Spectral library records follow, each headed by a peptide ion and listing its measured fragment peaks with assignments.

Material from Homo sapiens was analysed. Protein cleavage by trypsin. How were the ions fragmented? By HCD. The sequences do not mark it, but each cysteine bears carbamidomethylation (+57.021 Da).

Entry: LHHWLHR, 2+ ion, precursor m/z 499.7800
110.072: 72 = imm H
129.102: 68
166.061: 133
175.119: 131 = y1
187.108: 467
215.103: 392
223.156: 73 = a2
234.124: 130
239.089: 308
251.151: 716 = b2
259.093: 136
269.136: 62
272.172: 142
273.030: 247
283.026: 134
283.116: 495
283.146: 54
284.009: 54
343.208: 52
374.704: 362 = y5^2
388.210: 124 = b3
393.709: 173
443.236: 473 = y6^2
444.255: 169
482.259: 317
490.770: 62 = precursor-H2O^2
491.280: 50
496.999: 221
559.282: 253
571.807: 63
607.818: 63
611.343: 345 = y4
626.838: 50
635.839: 70
643.338: 59
673.327: 648
748.402: 1000 = y5
769.382: 110
786.414: 749
824.434: 50 = b6
Conf.: 0.90